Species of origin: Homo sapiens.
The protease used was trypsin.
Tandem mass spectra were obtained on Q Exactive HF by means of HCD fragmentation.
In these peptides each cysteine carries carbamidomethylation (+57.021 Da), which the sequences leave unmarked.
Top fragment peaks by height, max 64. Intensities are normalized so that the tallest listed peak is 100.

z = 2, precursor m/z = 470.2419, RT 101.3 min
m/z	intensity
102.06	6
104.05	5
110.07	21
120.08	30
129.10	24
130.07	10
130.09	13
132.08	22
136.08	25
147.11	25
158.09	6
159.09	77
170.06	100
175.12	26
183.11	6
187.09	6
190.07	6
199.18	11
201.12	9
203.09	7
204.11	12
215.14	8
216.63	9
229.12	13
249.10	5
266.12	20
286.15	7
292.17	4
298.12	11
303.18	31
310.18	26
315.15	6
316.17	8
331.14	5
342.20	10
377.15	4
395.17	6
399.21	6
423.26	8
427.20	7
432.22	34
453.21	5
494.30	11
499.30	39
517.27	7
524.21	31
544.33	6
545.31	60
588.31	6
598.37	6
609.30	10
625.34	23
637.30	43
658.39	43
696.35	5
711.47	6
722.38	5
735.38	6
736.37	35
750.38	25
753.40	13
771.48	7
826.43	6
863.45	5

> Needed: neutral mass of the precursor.
The m/z less the proton mass (1.00728), all multiplied by 2, is 938.469 Da.

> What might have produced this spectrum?
WQMALYK [0.99]

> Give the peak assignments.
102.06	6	n/a
104.05	5	imm M
110.07	21	n/a
120.08	30	n/a
129.10	24	y1-H2O
130.07	10	n/a
130.09	13	y1-NH3
132.08	22	n/a
136.08	25	imm Y
147.11	25	y1
158.09	6	n/a
159.09	77	imm W
170.06	100	n/a
175.12	26	n/a
183.11	6	n/a
187.09	6	n/a
190.07	6	n/a
199.18	11	n/a
201.12	9	n/a
203.09	7	n/a
204.11	12	n/a
215.14	8	n/a
216.63	9	n/a
229.12	13	n/a
249.10	5	n/a
266.12	20	n/a
286.15	7	n/a
292.17	4	y2-H2O
298.12	11	b2-NH3
303.18	31	n/a
310.18	26	y2
315.15	6	b2
316.17	8	int(MAL)
331.14	5	int(QMA)
342.20	10	n/a
377.15	4	n/a
395.17	6	n/a
399.21	6	n/a
423.26	8	y3
427.20	7	n/a
432.22	34	n/a
453.21	5	n/a
494.30	11	y4
499.30	39	n/a
517.27	7	n/a
524.21	31	n/a
544.33	6	n/a
545.31	60	n/a
588.31	6	n/a
598.37	6	n/a
609.30	10	n/a
625.34	23	y5
637.30	43	n/a
658.39	43	n/a
696.35	5	n/a
711.47	6	n/a
722.38	5	n/a
735.38	6	n/a
736.37	35	y6-NH3
750.38	25	n/a
753.40	13	y6
771.48	7	n/a
826.43	6	n/a
863.45	5	n/a
Likely co-fragmented peptide: HQEELLLLEQR (3+), giving y1 175.12, b2 266.12, y2 303.18, b3 395.17, y3 432.22, b4 524.21, y4 545.31, b5 637.30, y5 658.39, b6 750.38, y6 771.48